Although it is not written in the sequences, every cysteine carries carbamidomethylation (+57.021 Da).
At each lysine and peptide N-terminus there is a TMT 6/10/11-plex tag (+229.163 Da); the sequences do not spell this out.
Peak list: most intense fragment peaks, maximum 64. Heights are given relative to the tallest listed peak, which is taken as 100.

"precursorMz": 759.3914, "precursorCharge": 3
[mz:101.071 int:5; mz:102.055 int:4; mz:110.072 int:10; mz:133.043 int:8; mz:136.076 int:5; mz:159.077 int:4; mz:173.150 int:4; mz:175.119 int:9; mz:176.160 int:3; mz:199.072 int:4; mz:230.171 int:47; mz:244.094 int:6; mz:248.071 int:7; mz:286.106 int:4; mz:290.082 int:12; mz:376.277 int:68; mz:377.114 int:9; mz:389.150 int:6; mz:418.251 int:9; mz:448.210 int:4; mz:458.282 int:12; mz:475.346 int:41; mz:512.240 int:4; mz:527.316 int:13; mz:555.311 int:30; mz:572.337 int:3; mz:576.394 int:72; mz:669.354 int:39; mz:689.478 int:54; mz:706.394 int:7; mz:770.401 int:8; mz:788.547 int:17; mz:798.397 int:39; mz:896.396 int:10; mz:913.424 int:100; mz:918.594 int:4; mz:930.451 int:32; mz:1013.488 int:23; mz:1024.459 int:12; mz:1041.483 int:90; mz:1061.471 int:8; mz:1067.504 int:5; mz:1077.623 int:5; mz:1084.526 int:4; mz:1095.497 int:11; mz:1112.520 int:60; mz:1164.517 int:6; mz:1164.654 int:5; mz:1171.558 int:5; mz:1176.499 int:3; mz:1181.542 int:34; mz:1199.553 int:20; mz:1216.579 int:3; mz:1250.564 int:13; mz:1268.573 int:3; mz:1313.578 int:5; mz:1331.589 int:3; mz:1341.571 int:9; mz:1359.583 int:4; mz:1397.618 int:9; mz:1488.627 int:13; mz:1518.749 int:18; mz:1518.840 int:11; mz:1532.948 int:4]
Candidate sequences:
* STHNEDQASCEVLTVK (prob. 99%)
Precursor mass error: +0.2 ppm; Share of listed intensity explained: 84%; Bonds covered: 14 of 15; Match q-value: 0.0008; Source protein: Protein phosphatase 1H (PPM1H, Q9ULR3); Location: 89-104; Protein's organism: Homo sapiens; Order not fixed by the main ion series: S1-T2
Labelled peaks: 101.07 [imm. Q], 102.06 [imm. E], 110.07 [imm. H], 133.04 [imm. C(cam)], 159.08 [internal AS], 230.17 [intact tag], 244.09 [internal NE], 248.07 [internal SC], 290.08 [internal CE], 376.28 [y(1)], 377.11 [internal SCE], 389.15 [internal CEV], 418.25 [b(2)], 448.21 [b(6)-H2O++], 475.35 [y(2)], 512.24 [b(7)-H2O++], 527.32 [a(3)], 555.31 [b(3)], 576.39 [y(3)], 669.35 [b(4)], 689.48 [y(4)], 770.40 [a(5)], 788.55 [y(5)], 798.40 [b(5)], 896.40 [b(6)-NH3], 913.42 [b(6)], 1013.49 [a(7)], 1024.46 [b(7)-NH3], 1041.48 [b(7)], 1077.62 [y(7)], 1084.53 [a(8)], 1095.50 [b(8)-NH3], 1112.52 [b(8)], 1164.65 [y(8)], 1171.56 [a(9)], 1181.54 [b(9)-H2O], 1199.55 [b(9)], 1331.59 [a(10)], 1341.57 [b(10)-H2O], 1359.58 [b(10)], 1488.63 [b(11)]

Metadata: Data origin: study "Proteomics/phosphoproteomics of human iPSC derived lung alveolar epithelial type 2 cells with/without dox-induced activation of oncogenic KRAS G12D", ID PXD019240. Taxonomy: Homo sapiens. Human iPSC-derived alveolar epithelial type 2 cells (iAEC2s) engineered with a doxycycline-inducible oncogenic KRAS G12D cassette were used to model the earliest events of lung adenocarcinoma initiation. Dox-exposed and vehicle-exposed cells were compared by TMT-labelled deep proteomics and phosphoproteomics; all eight samples were pooled in one TMT set, so every run holds both conditions. Sample details: strain: iPSC line with NKX2-1 GFP and SFTPC tdTomato reporters; material: iPSC-derived alveolar epithelial type 2 cells; genotype: doxycycline-inducible KRAS G12D in AAVS1; extract: whole proteome; tmt mix: doxycycline vs vehicle. Protease for the digest: trypsin. Note that the instrument was Q Exactive HF-X. Fragment m/z values are singly charged equivalents where a charge could be assigned, and as recorded otherwise.